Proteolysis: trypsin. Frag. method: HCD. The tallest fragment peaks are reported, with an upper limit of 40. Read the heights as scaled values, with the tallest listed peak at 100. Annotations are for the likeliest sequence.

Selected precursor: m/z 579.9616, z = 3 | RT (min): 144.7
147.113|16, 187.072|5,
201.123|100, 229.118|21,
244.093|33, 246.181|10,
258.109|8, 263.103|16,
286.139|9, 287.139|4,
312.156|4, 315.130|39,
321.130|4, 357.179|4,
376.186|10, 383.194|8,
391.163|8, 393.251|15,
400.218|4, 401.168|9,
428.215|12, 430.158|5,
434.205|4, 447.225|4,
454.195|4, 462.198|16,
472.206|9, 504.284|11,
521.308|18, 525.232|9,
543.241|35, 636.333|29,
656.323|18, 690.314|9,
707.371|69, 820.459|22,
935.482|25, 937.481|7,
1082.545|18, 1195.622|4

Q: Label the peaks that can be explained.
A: 147.113 is y1+ +K, 246.181 is y2+ +V, 393.251 is y3+ +F, 521.308 is y4+ +Q, 636.333 is y5+ +D, 707.371 is y6+ +A, 820.459 is y7+ +I, 935.482 is y8+ +D, 1082.545 is y9+ +F, 1195.622 is y10+ +L, 229.118 is b2+ +DL, 286.139 is b3+ +G, 401.168 is b4+ +D, 472.206 is b5+ +A, 543.241 is b6+ +A, 656.323 is b7+ +L, 504.284 is y4-NH3+, 454.195 is b5-H2O+, 525.232 is b6-H2O+, 201.123 is a2+, 187.072 is int DA, 244.093 is int DQ, 258.109 is int DAA, 263.103 is int FD, 315.130 is int ADQ, 357.179 is int LGDA, 376.186 is int LFD, 391.163 is int DQF, 428.215 is int IADQ, 447.225 is int ALFD, 462.198 is int ADQF

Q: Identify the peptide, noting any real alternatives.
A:
  DLGDAALFDIADQFVK (secure)

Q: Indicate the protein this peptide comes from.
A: Transporter (B9G79_04070, A0A1Z3N5N6, Bdellovibrio bacteriovorus), residues 147 to 162.

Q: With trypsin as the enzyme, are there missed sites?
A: Zero.

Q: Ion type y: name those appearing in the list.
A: y1, y2, y3, y4, y5, y6, y7, y8, y9 and y10.